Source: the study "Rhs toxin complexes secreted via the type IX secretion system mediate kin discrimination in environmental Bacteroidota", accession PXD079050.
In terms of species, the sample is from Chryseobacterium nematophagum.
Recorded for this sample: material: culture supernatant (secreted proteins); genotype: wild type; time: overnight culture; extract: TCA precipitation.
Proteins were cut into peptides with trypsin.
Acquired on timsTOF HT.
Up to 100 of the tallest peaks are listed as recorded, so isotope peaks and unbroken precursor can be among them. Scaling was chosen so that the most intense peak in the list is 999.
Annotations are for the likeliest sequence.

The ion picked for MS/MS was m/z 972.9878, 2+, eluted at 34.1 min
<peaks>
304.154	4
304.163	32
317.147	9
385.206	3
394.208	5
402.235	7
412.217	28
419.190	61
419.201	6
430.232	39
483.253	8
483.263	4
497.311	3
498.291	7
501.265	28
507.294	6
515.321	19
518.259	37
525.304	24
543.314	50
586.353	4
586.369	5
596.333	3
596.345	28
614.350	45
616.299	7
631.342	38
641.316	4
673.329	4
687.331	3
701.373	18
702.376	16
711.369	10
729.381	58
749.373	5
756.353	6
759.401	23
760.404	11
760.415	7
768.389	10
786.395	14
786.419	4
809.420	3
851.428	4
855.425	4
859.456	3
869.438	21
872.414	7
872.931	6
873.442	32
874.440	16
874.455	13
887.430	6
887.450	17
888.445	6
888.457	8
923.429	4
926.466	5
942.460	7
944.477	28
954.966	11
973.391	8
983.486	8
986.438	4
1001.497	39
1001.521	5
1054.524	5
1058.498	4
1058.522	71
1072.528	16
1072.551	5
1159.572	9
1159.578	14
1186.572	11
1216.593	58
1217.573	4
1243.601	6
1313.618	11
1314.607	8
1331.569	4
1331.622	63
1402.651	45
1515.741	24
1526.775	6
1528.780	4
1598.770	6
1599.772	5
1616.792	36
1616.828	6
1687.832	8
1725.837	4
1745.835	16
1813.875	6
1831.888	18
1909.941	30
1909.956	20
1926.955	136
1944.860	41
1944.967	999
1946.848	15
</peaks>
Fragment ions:
304.16 y2 +ER
419.19 y3 +D
518.26 y4 +V
631.34 y5 +L
759.40 y7 +GA
873.44 y8 +N
1058.52 y11 +GGA
1159.58 y12 +T
1216.59 y13 +G
1331.62 y14 +D
1402.65 y15 +A
1515.74 y16 +L
1616.79 y17 +T
1687.83 y18 +A
872.93 y19++ +G
1831.89 y20 +S
430.23 b5
543.31 b6 +L
614.35 b7 +A
729.38 b8 +D
786.40 b9 +G
887.45 b10 +T
944.48 b11 +G
1001.50 b12 +G
1072.53 b13 +A
1186.57 b14 +N
1243.60 b15 +G
1526.78 b18 +ALV
855.43 y8-H2O
1313.62 y14-H2O
749.37 y16-H2O++
1598.77 y17-H2O
1813.88 y20-H2O
412.22 b5-H2O
525.30 b6-H2O
596.35 b7-H2O
711.37 b8-H2O
768.39 b9-H2O
869.44 b10-H2O
926.47 b11-H2O
983.49 b12-H2O
1054.52 b13-H2O
402.24 a5
515.32 a6
586.35 a7
859.46 a10
1944.97 precursor
317.15 int(SGAT)
760.40 y7 isotope
874.44 y8 isotope
888.46 b10 isotope
1599.77 y17-H2O isotope
Peptide call: ISGATLADGTGGANGALVDER
Match confidence: 99%
Modifications: none; Formula: C79H133N25O32; Matched intensity: 80%; From protein: GEVED domain-containing protein (D1632_14010, A0A3M7L7G9); Species: Chryseobacterium nematophagum; Residues whose order the peaks leave open: E20-R21